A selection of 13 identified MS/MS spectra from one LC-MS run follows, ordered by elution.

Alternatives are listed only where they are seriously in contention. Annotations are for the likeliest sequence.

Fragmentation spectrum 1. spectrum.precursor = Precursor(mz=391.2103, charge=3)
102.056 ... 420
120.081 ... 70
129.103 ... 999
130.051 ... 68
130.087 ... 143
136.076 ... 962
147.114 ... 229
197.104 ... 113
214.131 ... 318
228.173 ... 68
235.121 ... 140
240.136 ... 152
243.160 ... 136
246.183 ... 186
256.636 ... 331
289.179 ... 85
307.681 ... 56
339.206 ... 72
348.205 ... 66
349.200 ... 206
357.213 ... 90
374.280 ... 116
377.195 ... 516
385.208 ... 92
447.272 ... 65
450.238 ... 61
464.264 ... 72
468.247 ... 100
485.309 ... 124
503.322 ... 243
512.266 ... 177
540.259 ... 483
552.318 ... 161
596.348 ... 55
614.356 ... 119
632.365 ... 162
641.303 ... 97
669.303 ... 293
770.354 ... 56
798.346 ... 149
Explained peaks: 102.056 [imm. E] | 129.103 [y1-H2O] | 130.087 [y1-NH3] | 136.076 [imm. Y] | 147.114 [y1] | 197.104 [b2-NH3] | 214.131 [b2] | 228.173 [y2-H2O] | 243.160 [y4-H2O(2+)] | 246.183 [y2] | 307.681 [y5-H2O(2+)] | 339.206 [internal EKV-H2O] | 349.200 [a3] | 357.213 [internal EKV] | 374.280 [y3] | 377.195 [b3] | 385.208 [prec-H2O(3+)] | 485.309 [y4-H2O] | 503.322 [y4] | 512.266 [a4] | 540.259 [b4] | 614.356 [y5-H2O] | 632.365 [y5] | 669.303 [b5] | 770.354 [a6] | 798.346 [b6]
Match: GRYYEEKVK, 99%
Calculated mass: 1170.6033 Da

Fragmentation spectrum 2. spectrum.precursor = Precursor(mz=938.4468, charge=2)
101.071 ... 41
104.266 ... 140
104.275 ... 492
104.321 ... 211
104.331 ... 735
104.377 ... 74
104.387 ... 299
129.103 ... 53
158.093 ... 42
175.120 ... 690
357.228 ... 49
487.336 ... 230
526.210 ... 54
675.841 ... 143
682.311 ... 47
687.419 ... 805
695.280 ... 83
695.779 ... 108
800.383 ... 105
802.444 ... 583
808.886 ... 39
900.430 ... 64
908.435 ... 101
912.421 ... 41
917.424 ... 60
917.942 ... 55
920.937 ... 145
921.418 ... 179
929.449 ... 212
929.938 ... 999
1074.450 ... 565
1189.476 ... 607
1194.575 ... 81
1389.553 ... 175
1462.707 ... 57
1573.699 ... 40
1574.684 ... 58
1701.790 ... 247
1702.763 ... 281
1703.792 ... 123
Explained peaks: 101.071 [imm. Q] | 158.093 [y1-NH3] | 175.120 [y1] | 357.228 [y3-NH3] | 487.336 [y4] | 526.210 [b4] | 675.841 [y11(2+)] | 682.311 [b5] | 687.419 [y6] | 695.280 [b11(2+)] | 695.779 [b11(2+) isotope] | 800.383 [y13-NH3(2+)] | 802.444 [y7] | 808.886 [y13(2+)] | 900.430 [y8-NH3] | 929.449 [prec-H2O(2+)] | 929.938 [prec-NH3(2+)] | 1074.450 [b8] | 1189.476 [b9] | 1194.575 [y10] | 1389.553 [b11] | 1462.707 [y12-NH3] | 1573.699 [b13] | 1701.790 [b14]
Match: MQHERNYDDAELAKR, 99%
Calculated mass: 1874.8693 Da

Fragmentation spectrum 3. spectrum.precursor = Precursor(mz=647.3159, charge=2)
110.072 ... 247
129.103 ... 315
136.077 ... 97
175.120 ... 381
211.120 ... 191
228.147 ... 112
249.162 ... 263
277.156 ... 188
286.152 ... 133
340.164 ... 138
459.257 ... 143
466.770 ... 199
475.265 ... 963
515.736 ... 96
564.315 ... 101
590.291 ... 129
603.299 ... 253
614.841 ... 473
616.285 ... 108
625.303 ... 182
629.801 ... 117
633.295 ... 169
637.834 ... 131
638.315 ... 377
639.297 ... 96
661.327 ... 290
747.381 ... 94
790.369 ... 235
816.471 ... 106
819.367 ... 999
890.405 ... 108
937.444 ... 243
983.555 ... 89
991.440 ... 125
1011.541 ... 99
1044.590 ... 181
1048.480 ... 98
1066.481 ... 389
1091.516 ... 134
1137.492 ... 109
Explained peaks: 175.120 [y1] | 211.120 [b2-NH3] | 228.147 [b2] | 286.152 [y3-NH3] | 340.164 [b3-NH3] | 475.265 [y5] | 515.736 [b10-H2O(2+)] | 590.291 [y6] | 616.285 [b5-NH3] | 633.295 [b5] | 638.315 [prec-H2O(2+)] | 661.327 [y7] | 790.369 [y8] | 819.367 [b7] | 890.405 [b8] | 937.444 [y9] | 991.440 [b9] | 1048.480 [b10] | 1066.481 [y10]
Match: AREFEADATGAR, 99%
Calculated mass: 1292.6109 Da

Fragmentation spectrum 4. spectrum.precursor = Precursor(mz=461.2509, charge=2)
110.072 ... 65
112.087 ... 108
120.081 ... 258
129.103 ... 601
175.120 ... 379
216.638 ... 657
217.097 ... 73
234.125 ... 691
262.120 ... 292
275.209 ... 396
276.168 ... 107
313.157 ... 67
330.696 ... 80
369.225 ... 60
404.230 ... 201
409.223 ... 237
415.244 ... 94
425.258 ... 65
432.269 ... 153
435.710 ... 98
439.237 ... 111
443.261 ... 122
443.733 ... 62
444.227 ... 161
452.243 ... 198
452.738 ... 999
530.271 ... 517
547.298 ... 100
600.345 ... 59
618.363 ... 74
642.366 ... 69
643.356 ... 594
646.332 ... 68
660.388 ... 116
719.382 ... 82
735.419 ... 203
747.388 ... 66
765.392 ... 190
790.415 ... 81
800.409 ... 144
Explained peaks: 112.087 [imm. R-NH3] | 120.081 [imm. F] | 175.120 [y1] | 234.125 [a2] | 262.120 [b2] | 276.168 [y2] | 330.696 [y5(2+)] | 404.230 [y6(2+)] | 415.244 [y3-NH3] | 432.269 [y3] | 452.243 [prec-H2O(2+)] | 452.738 [prec-NH3(2+)] | 530.271 [y4-NH3] | 547.298 [y4] | 642.366 [y5-H2O] | 643.356 [y5-NH3] | 646.332 [b5] | 660.388 [y5] | 747.388 [b6] | 790.415 [y6-NH3]
Match: NFIDRTR, 99%
Calculated mass: 920.4828 Da

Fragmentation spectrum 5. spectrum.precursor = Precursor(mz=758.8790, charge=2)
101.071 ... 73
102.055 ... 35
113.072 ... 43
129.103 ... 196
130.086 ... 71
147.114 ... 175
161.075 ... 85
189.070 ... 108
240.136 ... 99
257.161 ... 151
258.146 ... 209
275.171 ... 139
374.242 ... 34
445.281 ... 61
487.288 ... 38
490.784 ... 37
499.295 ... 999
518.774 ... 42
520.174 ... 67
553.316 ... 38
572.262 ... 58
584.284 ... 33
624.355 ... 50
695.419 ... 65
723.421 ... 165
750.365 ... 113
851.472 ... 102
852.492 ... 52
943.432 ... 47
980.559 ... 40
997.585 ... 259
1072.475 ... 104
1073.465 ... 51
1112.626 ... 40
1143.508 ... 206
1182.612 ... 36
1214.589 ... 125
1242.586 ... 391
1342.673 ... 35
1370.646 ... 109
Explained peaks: 101.071 [imm. Q] | 102.055 [imm. E] | 129.103 [y1-H2O] | 130.086 [y1-NH3] | 147.114 [y1] | 161.075 [a2] | 189.070 [b2] | 257.161 [y2-H2O] | 258.146 [y2-NH3] | 275.171 [y2] | 374.242 [y3] | 445.281 [y4] | 490.784 [y9-NH3(2+)] | 499.295 [y9(2+)] | 520.174 [b5] | 553.316 [internal PRGLE] | 572.262 [b11(2+)] | 750.365 [prec-NH3(2+)] | 943.432 [b9] | 980.559 [y9-NH3] | 997.585 [y9] | 1072.475 [b10] | 1143.508 [b11] | 1182.612 [y11-NH3] | 1214.589 [a12] | 1242.586 [b12] | 1370.646 [b13]
Match: GMESDPRGLEAVQK, 99%
Calculated mass: 1515.7351 Da

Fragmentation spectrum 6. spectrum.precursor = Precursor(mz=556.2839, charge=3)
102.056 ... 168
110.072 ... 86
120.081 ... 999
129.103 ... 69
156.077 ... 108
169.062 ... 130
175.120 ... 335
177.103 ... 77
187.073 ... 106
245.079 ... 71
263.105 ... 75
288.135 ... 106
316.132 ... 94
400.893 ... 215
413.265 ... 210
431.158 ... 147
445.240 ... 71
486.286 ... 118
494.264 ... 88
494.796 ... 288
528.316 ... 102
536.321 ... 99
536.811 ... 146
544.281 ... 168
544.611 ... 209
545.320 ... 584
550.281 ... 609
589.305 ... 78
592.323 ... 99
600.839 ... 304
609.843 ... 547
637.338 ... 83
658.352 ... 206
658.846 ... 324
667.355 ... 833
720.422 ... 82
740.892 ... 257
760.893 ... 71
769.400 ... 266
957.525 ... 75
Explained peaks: 102.056 [a1] | 120.081 [imm. F] | 169.062 [b2-H2O] | 175.120 [y1] | 187.073 [b2] | 245.079 [internal DE] | 263.105 [internal FD] | 316.132 [b3-H2O] | 413.265 [y7(2+)] | 431.158 [b4-H2O] | 445.240 [y11(3+)] | 486.286 [y8-NH3(2+)] | 494.264 [y12(3+)] | 494.796 [y8(2+)] | 536.321 [y9-H2O(2+)] | 536.811 [y9-NH3(2+)] | 545.320 [y9(2+)] | 550.281 [prec-H2O(3+)] | 600.839 [y10-H2O(2+)] | 609.843 [y10(2+)] | 658.352 [y11-H2O(2+)] | 658.846 [y11-NH3(2+)] | 667.355 [y11(2+)] | 740.892 [y12(2+)] | 760.893 [y13-NH3(2+)] | 769.400 [y13(2+)]
Match: EGFDETYGARPLRR, 99%
Calculated mass: 1665.8223 Da

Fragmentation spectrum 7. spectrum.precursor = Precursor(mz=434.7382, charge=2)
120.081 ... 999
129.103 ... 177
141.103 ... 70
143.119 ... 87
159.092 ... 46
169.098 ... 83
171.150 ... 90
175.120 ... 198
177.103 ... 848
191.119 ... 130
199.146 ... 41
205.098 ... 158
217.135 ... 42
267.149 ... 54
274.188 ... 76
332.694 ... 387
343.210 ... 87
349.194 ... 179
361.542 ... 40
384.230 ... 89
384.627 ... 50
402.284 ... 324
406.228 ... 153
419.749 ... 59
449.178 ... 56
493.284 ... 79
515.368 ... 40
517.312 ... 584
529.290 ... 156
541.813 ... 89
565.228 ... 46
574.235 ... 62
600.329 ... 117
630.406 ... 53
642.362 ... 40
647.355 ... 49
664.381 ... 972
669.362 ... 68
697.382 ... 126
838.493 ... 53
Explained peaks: 120.081 [imm. F] | 175.120 [y1] | 177.103 [a2] | 205.098 [b2] | 274.188 [y2] | 332.694 [y5(2+)] | 402.284 [y3] | 406.228 [y6(2+)] | 517.312 [y4] | 647.355 [y5-NH3] | 664.381 [y5]
Match: GFFDKVR, 99%
Calculated mass: 867.4603 Da

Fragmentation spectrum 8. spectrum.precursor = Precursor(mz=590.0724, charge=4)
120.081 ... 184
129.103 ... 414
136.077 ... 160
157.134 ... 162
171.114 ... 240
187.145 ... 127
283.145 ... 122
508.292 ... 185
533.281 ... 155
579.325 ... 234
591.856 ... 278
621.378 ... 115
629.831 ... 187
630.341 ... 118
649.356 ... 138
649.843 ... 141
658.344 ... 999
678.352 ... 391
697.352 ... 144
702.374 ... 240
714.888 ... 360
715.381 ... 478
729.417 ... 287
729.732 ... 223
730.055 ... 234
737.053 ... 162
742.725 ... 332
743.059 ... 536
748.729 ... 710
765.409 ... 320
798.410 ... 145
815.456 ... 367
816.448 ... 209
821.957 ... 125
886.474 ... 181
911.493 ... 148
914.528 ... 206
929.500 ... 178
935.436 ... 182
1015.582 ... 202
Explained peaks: 120.081 [imm. F] | 129.103 [y1-H2O] | 171.114 [b2] | 508.292 [y8(2+)] | 629.831 [y10(2+)] | 658.344 [y11(2+)] | 697.352 [b7-H2O] | 702.374 [y5] | 714.888 [y12(2+)] | 729.732 [y19(3+)] | 748.729 [y20(3+)] | 765.409 [y13(2+)] | 815.456 [y6] | 821.957 [y14(2+)] | 886.474 [y15(2+)] | 911.493 [b9-H2O] | 914.528 [y7] | 929.500 [b9] | 1015.582 [y8]
Match: IGTGEKELTLGNETVLFRHDK, 99%
Calculated mass: 2356.2387 Da

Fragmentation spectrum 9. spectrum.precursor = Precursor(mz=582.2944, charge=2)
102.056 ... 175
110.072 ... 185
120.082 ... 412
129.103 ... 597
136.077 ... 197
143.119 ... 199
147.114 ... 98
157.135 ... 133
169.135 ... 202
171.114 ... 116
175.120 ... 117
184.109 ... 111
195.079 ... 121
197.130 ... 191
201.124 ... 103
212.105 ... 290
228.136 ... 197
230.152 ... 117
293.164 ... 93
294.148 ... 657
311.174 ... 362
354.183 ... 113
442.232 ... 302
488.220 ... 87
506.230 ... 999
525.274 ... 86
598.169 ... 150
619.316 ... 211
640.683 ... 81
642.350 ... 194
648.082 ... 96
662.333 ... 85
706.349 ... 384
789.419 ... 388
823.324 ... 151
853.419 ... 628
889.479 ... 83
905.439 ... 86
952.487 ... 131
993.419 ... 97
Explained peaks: 120.082 [imm. F] | 129.103 [y1-H2O] | 147.114 [y1] | 169.135 [internal PV-CO] | 184.109 [a2] | 195.079 [b2-NH3] | 197.130 [internal PV] | 201.124 [internal SL] | 212.105 [b2] | 230.152 [y2-CH4SO] | 293.164 [b3-H2O] | 294.148 [y2] | 311.174 [b3] | 442.232 [y4-CH4SO] | 488.220 [y4-H2O] | 506.230 [y4] | 525.274 [y9(2+)] | 619.316 [y5] | 642.350 [y6-CH4SO] | 706.349 [y6] | 789.419 [y7-CH4SO] | 853.419 [y7] | 952.487 [y8]
Match: NPVFSLPDM(ox)K, 99%
Calculated mass: 1162.5692 Da

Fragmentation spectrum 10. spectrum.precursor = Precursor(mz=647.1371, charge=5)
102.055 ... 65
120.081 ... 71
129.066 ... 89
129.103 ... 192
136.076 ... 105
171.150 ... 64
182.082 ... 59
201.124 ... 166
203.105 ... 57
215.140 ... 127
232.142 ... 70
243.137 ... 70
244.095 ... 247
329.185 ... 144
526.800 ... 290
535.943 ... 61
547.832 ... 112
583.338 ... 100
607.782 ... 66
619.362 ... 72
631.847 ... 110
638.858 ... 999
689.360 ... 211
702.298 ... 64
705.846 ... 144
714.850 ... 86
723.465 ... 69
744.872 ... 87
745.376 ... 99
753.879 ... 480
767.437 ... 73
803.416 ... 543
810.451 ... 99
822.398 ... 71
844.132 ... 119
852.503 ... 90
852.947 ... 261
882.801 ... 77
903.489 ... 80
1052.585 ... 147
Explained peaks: 102.055 [imm. E] | 129.066 [b2] | 129.103 [y1-H2O] | 201.124 [internal TV] | 215.140 [internal IT] | 244.095 [b3] | 535.943 [y13(3+)] | 607.782 [b12(2+)] | 631.847 [y10(2+)] | 689.360 [y11(2+)] | 702.298 [b7] | 705.846 [b14-H2O(2+)] | 714.850 [b14(2+)] | 744.872 [y12-H2O(2+)] | 745.376 [y12-NH3(2+)] | 753.879 [y12(2+)] | 803.416 [y13(2+)] | 844.132 [y22(3+)] | 852.947 [y14(2+)]
Match: AGDITEDPATKDLTVVVEDQETQKLMKEK, 90%
Calculated mass: 3230.6228 Da

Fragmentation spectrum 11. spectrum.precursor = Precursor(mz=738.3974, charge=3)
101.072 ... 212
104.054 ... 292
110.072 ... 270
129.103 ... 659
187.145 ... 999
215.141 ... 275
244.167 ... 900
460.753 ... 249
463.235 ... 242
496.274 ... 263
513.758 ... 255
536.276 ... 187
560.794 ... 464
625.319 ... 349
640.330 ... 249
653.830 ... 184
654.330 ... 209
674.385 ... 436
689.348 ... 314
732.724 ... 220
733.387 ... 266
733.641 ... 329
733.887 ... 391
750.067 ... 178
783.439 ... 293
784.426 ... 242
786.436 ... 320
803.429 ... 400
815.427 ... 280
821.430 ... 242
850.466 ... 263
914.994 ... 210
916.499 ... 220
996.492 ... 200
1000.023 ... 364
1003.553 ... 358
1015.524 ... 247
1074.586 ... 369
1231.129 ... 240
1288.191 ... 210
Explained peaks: 101.072 [imm. Q] | 104.054 [imm. M] | 110.072 [imm. H] | 129.103 [y1-H2O] | 187.145 [a2] | 215.141 [b2] | 244.167 [a3] | 463.235 [b8(2+)] | 513.758 [b9(2+)] | 640.330 [b12-H2O(2+)] | 674.385 [y7] | 732.724 [prec-NH3(3+)] | 803.429 [y8] | 1000.023 [y19(2+)] | 1003.553 [y10] | 1074.586 [y11]
Match: TIGEKMHQTLASLESAAANLK, 90%
Calculated mass: 2212.1522 Da

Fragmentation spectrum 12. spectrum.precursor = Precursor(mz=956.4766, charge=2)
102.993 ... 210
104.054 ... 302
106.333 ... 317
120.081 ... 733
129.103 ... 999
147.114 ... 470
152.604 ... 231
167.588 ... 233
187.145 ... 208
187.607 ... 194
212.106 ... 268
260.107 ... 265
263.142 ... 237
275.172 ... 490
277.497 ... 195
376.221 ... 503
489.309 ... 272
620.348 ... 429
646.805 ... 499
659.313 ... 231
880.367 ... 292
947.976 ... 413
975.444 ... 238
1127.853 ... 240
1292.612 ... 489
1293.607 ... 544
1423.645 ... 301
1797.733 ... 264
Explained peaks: 104.054 [imm. M] | 120.081 [imm. F] | 129.103 [y1-H2O] | 147.114 [y1] | 260.107 [b2] | 275.172 [y3] | 376.221 [y4] | 489.309 [y5] | 620.348 [y6] | 646.805 [b11(2+)] | 880.367 [b7] | 975.444 [b8-H2O] | 1292.612 [b11] | 1293.607 [b11 isotope] | 1423.645 [b12]
Match: MQFSDRDILADMLTGAK, 90%
Calculated mass: 1910.9230 Da

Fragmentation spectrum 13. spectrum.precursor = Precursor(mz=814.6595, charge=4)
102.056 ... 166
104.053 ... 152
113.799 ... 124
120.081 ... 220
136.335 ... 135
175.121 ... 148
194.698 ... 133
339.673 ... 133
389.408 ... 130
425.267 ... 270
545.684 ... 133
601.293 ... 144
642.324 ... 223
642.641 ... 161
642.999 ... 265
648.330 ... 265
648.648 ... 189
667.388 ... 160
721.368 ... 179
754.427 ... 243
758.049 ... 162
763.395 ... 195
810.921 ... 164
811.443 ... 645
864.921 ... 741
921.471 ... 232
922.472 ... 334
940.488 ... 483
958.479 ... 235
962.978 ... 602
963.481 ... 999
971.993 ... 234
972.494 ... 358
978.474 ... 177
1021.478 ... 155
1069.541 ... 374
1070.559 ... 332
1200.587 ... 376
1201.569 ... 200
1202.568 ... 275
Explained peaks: 102.056 [imm. E] | 104.053 [imm. M] | 120.081 [imm. F] | 175.121 [y1] | 425.267 [y3] | 648.330 [b17(3+)] | 667.388 [y5] | 721.368 [b12(2+)] | 754.427 [y6] | 811.443 [y7] | 864.921 [b15(2+)] | 921.471 [b16(2+)] | 922.472 [y8-H2O] | 940.488 [y8] | 962.978 [b17-H2O(2+)] | 963.481 [b17-NH3(2+)] | 971.993 [b17(2+)] | 972.494 [y17-H2O(2+)] | 1069.541 [y9] | 1200.587 [y10]
Match: RLGFDKVFDTDFTADLTIMEEGSELIHR, 90%
Calculated mass: 3254.5918 Da

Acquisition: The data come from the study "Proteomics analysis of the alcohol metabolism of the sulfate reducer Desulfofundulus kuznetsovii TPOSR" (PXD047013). The specimen is from Desulfofundulus sp. TPOSR. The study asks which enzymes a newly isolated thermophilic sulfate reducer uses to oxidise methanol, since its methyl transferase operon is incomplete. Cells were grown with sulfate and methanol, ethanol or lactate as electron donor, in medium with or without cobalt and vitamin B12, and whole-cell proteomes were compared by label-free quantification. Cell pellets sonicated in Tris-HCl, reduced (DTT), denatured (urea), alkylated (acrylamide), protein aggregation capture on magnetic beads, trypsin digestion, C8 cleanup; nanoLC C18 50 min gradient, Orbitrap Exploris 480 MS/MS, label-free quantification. Recorded for this sample: strain: TPOSR (DSM 110707); genome: GCF_011393055.1; material: cells; treatment: methanol (20 mM) as electron donor; time: mid-exponential phase. Protease used: trypsin. Tandem mass spectra were obtained on Orbitrap Exploris 480 by means of HCD fragmentation.